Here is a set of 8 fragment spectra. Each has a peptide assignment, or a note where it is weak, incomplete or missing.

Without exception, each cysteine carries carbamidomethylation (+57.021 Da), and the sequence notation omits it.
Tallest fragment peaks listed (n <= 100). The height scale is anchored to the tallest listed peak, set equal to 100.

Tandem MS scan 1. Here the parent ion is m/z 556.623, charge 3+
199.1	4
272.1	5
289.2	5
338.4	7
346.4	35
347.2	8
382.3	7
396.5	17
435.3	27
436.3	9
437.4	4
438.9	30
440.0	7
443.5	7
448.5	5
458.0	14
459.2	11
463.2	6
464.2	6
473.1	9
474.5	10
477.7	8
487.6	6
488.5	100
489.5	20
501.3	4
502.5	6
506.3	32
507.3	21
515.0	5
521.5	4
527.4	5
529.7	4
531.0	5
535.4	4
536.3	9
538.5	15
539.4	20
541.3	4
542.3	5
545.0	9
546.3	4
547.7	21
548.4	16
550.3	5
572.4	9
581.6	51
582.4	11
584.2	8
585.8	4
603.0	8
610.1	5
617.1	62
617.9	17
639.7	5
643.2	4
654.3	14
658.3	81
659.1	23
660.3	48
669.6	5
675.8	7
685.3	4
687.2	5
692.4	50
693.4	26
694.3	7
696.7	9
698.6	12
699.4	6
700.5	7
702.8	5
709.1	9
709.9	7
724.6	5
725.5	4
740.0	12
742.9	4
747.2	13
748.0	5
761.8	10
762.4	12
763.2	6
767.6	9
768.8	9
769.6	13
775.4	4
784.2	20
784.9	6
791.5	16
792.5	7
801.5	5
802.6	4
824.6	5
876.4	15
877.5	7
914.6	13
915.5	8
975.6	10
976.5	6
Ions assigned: 272.1 y2, 435.3 y3, 692.4 y5, 791.5 y6, 396.5 y6^2, 382.3 b7^2, 876.4 b8, 438.9 b8^2, 975.6 b9, 488.5 b9^2, 617.1 b11^2, 698.6 b12^2, 747.2 b13^2, 506.3 y4 or b5, 572.4 b10-H2O^2 or y9-H2O^2, 581.6 y9^2 or b10^2, 436.3 y3+i, 693.4 y5+i, 792.5 y6+i, 877.5 b8+i, 976.5 b9+i
Peptide call: THGPLPCIVWAYPR via the M+1 peak
Probability: 0.99
Bond coverage: 6 of 13; Protein: Probable glutamyl endopeptidase, chloroplastic (CHLRE_07g313122v5, A0A2K3DII0); Protein positions: 790-803; Precursor neutral mass: 1666.847 Da (M+1 peak)

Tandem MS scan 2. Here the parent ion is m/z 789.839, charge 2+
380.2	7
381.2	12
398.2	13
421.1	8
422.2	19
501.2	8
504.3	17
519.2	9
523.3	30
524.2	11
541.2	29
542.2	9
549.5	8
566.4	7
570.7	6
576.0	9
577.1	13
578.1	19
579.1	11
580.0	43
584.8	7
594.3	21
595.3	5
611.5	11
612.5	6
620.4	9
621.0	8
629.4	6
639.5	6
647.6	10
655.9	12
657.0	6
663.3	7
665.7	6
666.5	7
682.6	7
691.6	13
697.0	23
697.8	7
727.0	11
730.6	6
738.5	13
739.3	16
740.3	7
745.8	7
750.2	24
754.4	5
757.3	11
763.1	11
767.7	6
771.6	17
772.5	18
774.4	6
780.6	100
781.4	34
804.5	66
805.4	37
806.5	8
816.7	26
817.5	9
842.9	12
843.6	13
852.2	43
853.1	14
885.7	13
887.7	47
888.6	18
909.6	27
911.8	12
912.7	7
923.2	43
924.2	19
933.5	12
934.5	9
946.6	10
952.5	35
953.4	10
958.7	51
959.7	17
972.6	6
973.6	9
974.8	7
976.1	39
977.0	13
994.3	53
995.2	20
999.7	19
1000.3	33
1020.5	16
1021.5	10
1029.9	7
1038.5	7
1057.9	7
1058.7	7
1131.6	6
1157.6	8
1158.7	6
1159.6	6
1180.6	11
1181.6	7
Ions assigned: 422.2 y3, 523.3 y4, 594.3 y5, 804.5 y7, 933.5 y8, 1020.5 y9, 1180.6 y10, 697.0 y12^2, 398.2 b4, 774.4 b7, 380.2 b4-H2O, 381.2 b4-NH3, 541.2 b5-NH3, 757.3 b7-NH3, 1038.5 b10-NH3, 780.6 precursor-H2O^2, 524.2 y4+i, 542.2 b5-NH3+i, 595.3 y5+i, 805.4 y7+i, 934.5 y8+i, 1021.5 y9+i, 1181.6 y10+i
Peptide call: QGPDCSEPLATSCR via the M+1 peak
Probability: 0.99
Bond coverage: 8 of 13; Protein: EGF-like domain-containing protein (CHLRE_11g483400v5, A0A2K3D8X4); Protein positions: 154-167; Precursor neutral mass: 1577.663 Da (M+1 peak)

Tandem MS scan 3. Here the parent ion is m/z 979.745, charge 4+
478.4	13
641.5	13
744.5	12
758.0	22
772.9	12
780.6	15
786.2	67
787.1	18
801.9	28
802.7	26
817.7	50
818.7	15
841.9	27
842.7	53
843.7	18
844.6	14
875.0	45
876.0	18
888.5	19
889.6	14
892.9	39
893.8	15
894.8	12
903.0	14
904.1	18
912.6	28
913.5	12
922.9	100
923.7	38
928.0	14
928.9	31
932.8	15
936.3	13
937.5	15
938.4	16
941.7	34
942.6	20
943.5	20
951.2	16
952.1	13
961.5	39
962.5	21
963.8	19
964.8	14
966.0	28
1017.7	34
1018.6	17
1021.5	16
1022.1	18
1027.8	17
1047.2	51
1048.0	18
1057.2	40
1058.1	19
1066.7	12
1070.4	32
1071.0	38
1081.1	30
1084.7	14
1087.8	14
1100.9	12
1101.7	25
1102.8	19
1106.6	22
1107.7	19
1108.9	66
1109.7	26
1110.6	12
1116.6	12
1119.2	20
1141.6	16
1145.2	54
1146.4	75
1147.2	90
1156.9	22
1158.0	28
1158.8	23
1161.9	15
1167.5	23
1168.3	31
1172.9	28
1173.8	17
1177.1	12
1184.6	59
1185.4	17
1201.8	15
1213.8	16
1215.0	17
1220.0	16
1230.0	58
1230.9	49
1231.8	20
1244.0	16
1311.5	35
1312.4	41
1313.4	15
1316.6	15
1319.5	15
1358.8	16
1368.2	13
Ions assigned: 641.5 y5, 1084.7 y9, 892.9 y15^2, 941.7 y16^2, 1156.9 y20^2, 1070.4 y28^3, 1108.9 y29^3, 1146.4 y30^3, 1230.0 y32^3, 478.4 b4, 1172.9 b21^2
Peptide call: INHLIDAGTWRPLDETLSPVDPLEFSDLKSYTDR via the M+2 peak
Probability: 0.50
Competing matches: IN(deam)HLIDAGTWRPLDETLSPVDPLEFSDLKSYTDR via the M+1 peak, probability 0.15
Precursor neutral mass: 3914.951 Da (M+2 peak)

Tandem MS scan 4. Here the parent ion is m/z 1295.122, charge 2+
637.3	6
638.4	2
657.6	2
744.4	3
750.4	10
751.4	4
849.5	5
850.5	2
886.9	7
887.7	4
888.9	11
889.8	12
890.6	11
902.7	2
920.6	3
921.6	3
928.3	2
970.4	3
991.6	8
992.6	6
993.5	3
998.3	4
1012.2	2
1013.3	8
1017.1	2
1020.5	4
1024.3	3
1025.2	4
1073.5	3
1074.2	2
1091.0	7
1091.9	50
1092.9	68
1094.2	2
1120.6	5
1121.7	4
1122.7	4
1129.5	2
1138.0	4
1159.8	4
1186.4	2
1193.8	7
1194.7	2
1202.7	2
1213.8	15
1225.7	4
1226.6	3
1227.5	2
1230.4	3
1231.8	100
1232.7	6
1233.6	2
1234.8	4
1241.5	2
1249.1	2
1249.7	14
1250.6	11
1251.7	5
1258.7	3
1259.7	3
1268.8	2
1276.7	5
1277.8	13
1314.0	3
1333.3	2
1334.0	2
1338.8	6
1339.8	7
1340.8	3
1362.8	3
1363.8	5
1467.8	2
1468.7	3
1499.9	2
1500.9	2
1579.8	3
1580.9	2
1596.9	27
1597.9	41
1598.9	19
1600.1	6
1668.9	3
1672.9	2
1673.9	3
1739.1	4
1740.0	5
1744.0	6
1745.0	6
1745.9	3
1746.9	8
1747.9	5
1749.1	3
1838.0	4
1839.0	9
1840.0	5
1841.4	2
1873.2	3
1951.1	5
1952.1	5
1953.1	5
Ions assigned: 638.4 y5, 850.5 y7, 921.6 y8, 992.6 y9, 1250.6 y11, 1363.8 y12, 1597.9 y14, 1017.1 y17^2, 991.6 b8, 1225.7 b10, 1338.8 b11, 1467.8 b12, 1596.9 b13, 1838.0 b16, 1951.1 b17, 993.5 y9+i, 1226.6 b10+i, 1251.7 y11+i, 1598.9 y14+i, 1952.1 b17+i
Peptide call: AIEELCQFPHIEEAAVLSTCN(deam)R via the M+1 peak
Probability: 0.55
Competing matches: AIEELCQ(deam)FPHIEEAAVLSTCNR via the M+1 peak, probability 0.35
Protein: Glutamyl-tRNA reductase (HemA, Q9FPR7); Protein positions: 110-131; Precursor neutral mass: 2588.229 Da (M+1 peak)

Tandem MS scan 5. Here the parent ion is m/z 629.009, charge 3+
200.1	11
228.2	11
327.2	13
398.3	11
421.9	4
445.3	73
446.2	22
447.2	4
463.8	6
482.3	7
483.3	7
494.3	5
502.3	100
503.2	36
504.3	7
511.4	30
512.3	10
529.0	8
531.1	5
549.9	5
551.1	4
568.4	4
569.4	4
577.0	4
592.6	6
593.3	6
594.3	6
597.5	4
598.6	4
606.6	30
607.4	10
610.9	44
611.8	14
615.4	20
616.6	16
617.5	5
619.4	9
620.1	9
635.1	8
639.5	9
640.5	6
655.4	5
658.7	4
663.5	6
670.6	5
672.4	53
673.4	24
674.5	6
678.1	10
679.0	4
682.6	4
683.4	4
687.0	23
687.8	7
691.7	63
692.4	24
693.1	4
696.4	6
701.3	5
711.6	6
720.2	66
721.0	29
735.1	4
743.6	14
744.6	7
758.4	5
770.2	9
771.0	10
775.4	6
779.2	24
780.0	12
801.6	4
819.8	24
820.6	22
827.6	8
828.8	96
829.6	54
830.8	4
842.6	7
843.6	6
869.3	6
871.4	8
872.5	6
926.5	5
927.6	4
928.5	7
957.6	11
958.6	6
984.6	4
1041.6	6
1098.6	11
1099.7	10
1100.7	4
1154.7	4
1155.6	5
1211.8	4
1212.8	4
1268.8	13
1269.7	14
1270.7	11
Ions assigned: 445.3 y4, 502.3 y5, 615.4 y6, 672.4 y7, 842.6 y9, 957.6 y10, 529.0 y11^2, 687.0 y15^2, 743.6 y16^2, 779.2 y17^2, 828.8 y18^2, 228.2 b2, 327.2 b3, 398.3 b4, 511.4 b5, 568.4 b6, 639.5 b7, 696.4 b8, 827.6 b9, 926.5 b10, 463.8 b10^2, 1041.6 b11, 1098.6 b12, 549.9 b12^2, 1211.8 b13, 606.6 b13^2, 1268.8 b14, 635.1 b14^2, 691.7 b15^2, 720.2 b16^2, 655.4 y7-NH3, 678.1 y15-H2O^2, 770.2 y17-H2O^2, 494.3 b5-NH3, 446.2 y4+i, 503.2 y5+i, 512.3 b5+i, 673.4 y7+i, 958.6 y10+i, 1099.7 b12+i
Peptide call: NIVALGAGMVDGLGLGPNSK via the M+2 peak
Probability: 0.99
Bond coverage: 15 of 19; Protein: Glycerol-3-phosphate dehydrogenase [NAD(+)] (CHLRE_10g421700v5, A0A2K3D977); Protein positions: 525-544; Precursor neutral mass: 1884.005 Da (M+2 peak)

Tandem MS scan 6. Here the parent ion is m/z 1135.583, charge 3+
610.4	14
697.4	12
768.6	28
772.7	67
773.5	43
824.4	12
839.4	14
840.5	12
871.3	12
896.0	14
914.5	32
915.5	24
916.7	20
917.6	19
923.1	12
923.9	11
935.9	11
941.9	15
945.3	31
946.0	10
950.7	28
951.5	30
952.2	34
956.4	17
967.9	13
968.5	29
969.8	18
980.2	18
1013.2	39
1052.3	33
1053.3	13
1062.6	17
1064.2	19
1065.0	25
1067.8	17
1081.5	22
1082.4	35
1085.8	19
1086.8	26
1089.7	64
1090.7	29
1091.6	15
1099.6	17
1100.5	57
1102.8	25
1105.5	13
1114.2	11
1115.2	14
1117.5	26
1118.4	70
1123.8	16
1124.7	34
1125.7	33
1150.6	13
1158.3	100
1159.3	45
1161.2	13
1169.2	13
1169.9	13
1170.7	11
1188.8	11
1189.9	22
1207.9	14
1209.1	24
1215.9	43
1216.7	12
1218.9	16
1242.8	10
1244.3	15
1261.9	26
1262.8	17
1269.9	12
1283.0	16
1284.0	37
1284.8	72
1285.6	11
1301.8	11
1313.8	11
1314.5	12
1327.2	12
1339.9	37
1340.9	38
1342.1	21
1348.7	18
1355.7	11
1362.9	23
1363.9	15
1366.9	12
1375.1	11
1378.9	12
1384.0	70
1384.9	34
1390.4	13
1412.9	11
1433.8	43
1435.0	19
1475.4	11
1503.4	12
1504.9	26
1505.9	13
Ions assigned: 610.4 y6, 697.4 y7, 768.6 y8, 839.4 y9, 968.5 y10, 1067.8 y11, 1124.7 y12, 1261.9 y13, 1362.9 y14, 1433.8 y15, 945.3 y21^2, 1052.3 y23^2, 1284.8 y27^2, 1348.7 y28^2, 1384.0 y29^2, 1089.7 b11, 1301.8 b13, 1284.0 b27^2, 1475.4 b32^2, 1504.9 y16 or y32^2, 1090.7 b11+i, 1262.8 y13+i, 1363.9 y14+i, 1435.0 y15+i
Peptide call: VLLAAAVAQHDPDVDN(deam)GAAAAATHGVEAASGPAPLR
Probability: 0.60
Competing matches: VLLAAAVAQHDPDVDNGAAAAATHGVEAASGPAPLR via the M+1 peak, probability 0.30
Protein: Uncharacterized protein (CHLRE_12g498150v5, A0A2K3D3E8); Protein positions: 1596-1631; Precursor neutral mass: 3403.727 Da

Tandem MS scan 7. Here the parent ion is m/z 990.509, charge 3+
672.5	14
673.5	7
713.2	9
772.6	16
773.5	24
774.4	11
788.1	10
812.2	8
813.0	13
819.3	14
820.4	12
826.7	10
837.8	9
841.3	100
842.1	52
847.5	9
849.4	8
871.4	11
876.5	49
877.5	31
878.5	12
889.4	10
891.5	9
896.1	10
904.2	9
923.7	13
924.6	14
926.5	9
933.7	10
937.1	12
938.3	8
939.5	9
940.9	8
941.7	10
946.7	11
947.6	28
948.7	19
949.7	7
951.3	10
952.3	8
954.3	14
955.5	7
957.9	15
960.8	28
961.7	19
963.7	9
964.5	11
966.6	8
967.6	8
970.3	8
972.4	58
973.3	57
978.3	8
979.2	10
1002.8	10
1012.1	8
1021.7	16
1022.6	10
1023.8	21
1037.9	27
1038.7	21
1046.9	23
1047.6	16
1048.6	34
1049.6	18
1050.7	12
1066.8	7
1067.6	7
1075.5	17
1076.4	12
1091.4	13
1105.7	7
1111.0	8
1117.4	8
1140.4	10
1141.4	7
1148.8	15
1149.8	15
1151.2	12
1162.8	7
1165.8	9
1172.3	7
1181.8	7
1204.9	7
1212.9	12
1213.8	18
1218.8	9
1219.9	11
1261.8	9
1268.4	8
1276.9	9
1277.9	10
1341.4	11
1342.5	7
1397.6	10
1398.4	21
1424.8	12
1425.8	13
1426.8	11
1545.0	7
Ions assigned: 672.5 y5, 876.5 y7, 947.6 y8, 1048.6 y9, 1218.8 y11, 772.6 y14^2, 1424.8 b13, 713.2 b13^2, 904.2 b17^2, 960.8 b18^2, 1148.8 b22^2, 1212.9 b23^2, 1276.9 b24^2, 1397.6 b26^2, 673.5 y5+i, 877.5 y7+i, 948.7 y8+i, 1049.6 y9+i, 1425.8 b13+i
Peptide call: LAQQQVHQSAFDAPLDGLTAGFQQQLR via the M+2 peak
Probability: 0.70
Competing matches: LAQQQVHQ(deam)SAFDAPLDGLTAGFQQQLR via the M+1 peak, probability 0.15
Protein: Upf1 domain-containing protein (CHLRE_02g092500v5, A0A2K3E1C7); Protein positions: 67-93; Precursor neutral mass: 2968.505 Da (M+2 peak)

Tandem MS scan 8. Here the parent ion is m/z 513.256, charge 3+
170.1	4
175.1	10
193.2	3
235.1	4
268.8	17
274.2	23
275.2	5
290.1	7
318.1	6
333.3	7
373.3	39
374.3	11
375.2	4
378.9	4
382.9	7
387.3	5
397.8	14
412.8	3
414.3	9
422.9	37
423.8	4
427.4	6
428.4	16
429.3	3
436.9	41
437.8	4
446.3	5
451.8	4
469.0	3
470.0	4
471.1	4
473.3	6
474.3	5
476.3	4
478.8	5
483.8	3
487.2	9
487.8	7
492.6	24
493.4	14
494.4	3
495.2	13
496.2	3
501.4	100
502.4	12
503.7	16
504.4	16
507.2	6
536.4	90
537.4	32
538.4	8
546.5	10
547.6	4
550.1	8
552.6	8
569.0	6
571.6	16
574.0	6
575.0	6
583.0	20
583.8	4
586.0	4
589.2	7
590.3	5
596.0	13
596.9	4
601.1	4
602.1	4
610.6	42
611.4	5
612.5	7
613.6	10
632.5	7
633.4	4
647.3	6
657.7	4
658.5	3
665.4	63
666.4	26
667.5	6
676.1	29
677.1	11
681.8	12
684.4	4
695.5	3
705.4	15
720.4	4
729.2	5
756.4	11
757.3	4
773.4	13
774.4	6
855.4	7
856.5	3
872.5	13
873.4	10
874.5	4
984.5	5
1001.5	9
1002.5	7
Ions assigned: 175.1 y1, 274.2 y2, 373.3 y3, 536.4 y4, 268.8 y4^2, 665.4 y5, 382.9 y6^2, 546.5 y9^2, 610.6 y10^2, 676.1 y11^2, 318.1 b2, 446.3 b3, 773.4 b6, 872.5 b7, 436.9 b7^2, 1001.5 b8, 501.4 b8^2, 583.0 b9^2, 681.8 b11^2, 647.3 y5-H2O, 756.4 b6-NH3, 374.3 y3+i, 537.4 y4+i, 666.4 y5+i, 757.3 b6-NH3+i, 774.4 b6+i, 1002.5 b8+i
Peptide call: WMKPDDVEYVVR via the M+1 peak
Probability: 0.99
Bond coverage: 9 of 11; Protein: Uncharacterized protein (CHLRE_06g278203v5, A0A2K3DP46); Protein positions: 554-565; Precursor neutral mass: 1536.746 Da (M+1 peak)

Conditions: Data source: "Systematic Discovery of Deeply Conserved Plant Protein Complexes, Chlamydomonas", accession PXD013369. The biological material was derived from Chlamydomonas reinhardtii. Experimental condition: run type: fraction series; strain: UTEX 2337 (cell wall-less); material: whole cells; extract: nuclear extract (CelLytic PN kit); method: size exclusion fractionation (BioSep-SEC-s4000), Orbitrap Fusion; fraction: 27. Digestion: trypsin. Fragments were measured at unit resolution, so match them within 0.5 m/z.